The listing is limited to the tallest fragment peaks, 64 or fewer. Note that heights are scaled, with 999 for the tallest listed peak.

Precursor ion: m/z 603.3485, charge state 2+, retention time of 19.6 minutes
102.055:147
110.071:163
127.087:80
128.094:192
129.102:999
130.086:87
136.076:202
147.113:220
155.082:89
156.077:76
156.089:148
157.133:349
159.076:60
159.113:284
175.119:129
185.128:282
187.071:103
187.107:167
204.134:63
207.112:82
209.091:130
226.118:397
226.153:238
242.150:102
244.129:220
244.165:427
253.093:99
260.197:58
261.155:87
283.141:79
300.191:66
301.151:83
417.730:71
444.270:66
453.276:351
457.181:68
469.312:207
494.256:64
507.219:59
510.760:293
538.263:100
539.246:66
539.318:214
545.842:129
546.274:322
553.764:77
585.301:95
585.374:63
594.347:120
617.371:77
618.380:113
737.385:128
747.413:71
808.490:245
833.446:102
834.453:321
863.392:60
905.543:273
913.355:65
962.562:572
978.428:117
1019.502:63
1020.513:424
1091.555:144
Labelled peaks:
- 147.113: y1 +K
- 244.165: y2 +P
- 469.312: y4 +PK
- 808.490: y7 +PIE
- 905.543: y8 +P
- 453.276: y8(2+)
- 962.562: y9 +G
- 244.129: b2 +DK
- 301.151: b3 +G
- 737.385: b7
- 129.102: y1-18
- 130.086: y1-17
- 226.153: y2-18
- 444.270: y8-18(2+)
- 226.118: b2-18
- 283.141: b3-18
- 594.347: parent-18(2+)
- 102.055: imm(E)
ID: DKGPPIEPKPK (99%)
Mods: none | Calculated monoisotopic mass: 1204.6816 Da | Bonds covered: 6 of 10 | Source protein: HMA domain-containing protein (AXG93_638s1130, A0A176W6X2) | Residues: 20-30 | Taxon: Marchantia polymorpha | Neutral mass: 1204.682 Da | Order taken from the database: D1-K2, P5-E7, P8-K9

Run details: The sample material stems from Marchantia polymorpha. Experimental condition: run type: fraction series; material: thallus with rhizoids; pooled conditions: Tak-1, Tak-2, Mpfer-1, Mpmri-1; extract: strong cation exchange fractionation; fraction: SCX fraction 7. The digestion used trypsin. Spectra from Q Exactive Plus, fragmentation method HCD.